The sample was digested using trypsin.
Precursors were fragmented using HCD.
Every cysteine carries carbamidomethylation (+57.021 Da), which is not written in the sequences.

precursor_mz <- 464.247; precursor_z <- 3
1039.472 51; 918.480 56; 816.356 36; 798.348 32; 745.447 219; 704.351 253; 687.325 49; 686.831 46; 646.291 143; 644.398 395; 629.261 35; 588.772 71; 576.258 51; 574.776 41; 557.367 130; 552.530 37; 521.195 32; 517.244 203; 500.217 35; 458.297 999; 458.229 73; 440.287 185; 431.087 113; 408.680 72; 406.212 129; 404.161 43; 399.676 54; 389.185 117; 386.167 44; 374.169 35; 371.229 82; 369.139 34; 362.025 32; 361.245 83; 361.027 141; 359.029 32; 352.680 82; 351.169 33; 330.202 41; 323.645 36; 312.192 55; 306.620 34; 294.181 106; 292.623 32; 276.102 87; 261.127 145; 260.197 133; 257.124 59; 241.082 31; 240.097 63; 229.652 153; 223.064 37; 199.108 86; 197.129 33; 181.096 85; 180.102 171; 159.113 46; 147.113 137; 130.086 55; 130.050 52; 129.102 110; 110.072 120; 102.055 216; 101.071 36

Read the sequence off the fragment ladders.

The precursor at m/z 464.247 with charge 3+ has a neutral mass of 1389.719 Da.

The y series is read from the C-terminus and starts from water plus a proton (19.018):
y1 147.113: +128.095 = K
y2 260.197: +113.084 = L/I
y3 361.245: +101.048 = T
y4 458.297: +97.052 = P
y5 557.367: +99.070 = V
y6 644.398: +87.031 = S
y7 745.447: +101.049 = T
What remains between the final y ion and the whole peptide (MH+)? 645.28 = an unresolved gap

We read the b series from the N-terminus, starting from a proton (1.007):
b2 261.127: +260.120 = tentatively L/I + M(+15.99), or P + Y, order unknown
b3 389.185: +128.058 = Q
b4 517.244: +128.059 = Q
b5 646.291: +129.047 = E

Reading, N- to C-terminus: [260.120 Da]QQETSVPTLK (unresolved stretches are given as masses). Leu and Ile weigh the same, so both are written L.

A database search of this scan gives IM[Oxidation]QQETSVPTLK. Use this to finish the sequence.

The gap of 260.120 is IM[Oxidation], calculated 260.119.
Whole peptide: calculated 1389.717 Da, measured 1389.719.

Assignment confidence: very high, 99%
Peak labels:
y1: 147.113
y2: 260.197
y3: 361.245
y4: 458.297
y4++: 229.652
y5: 557.367
y6: 644.398
y7: 745.447
b2: 261.127
b3: 389.185
b4: 517.244
b5: 646.291
y1-H2O: 129.102
y1-NH3: 130.086
y4-H2O: 440.287
b2-CH4SO: 197.129
b4-NH3: 500.217
b5-NH3: 629.261
b7-H2O: 816.356
int. PT-H2O: 181.096
int. PT: 199.108
int. QQ: 257.124
int. M[Oxidation]Q: 276.102
int. PTL-H2O: 294.181
int. PTL: 312.192
int. QQE: 386.167
int. M[Oxidation]QQ: 404.161
imm. Q: 101.071
imm. E: 102.055